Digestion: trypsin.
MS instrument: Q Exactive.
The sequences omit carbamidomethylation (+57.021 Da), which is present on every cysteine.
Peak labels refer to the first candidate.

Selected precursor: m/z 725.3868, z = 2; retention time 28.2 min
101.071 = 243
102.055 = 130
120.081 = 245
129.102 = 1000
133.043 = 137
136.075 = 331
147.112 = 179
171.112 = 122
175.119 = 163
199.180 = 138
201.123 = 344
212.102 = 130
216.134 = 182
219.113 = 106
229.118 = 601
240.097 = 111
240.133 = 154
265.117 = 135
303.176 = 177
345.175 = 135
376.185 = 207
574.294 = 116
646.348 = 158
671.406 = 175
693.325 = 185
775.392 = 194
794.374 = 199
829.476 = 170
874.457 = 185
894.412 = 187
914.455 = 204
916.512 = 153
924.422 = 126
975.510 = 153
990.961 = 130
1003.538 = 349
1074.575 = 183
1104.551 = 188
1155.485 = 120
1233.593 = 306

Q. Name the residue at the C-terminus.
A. Lysine [K].

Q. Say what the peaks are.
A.
mz,ion
129.102,y1-H2O
229.118,b2
1003.538,y10
201.123,a2
120.081,imm(F)
376.185,b3
1074.575,y11
147.112,y1
671.406,y6
829.476,y8
916.512,y9
102.055,imm(E)

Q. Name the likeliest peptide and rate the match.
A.
1) VEFASSGTPAKVEK (fairly confident, 90%)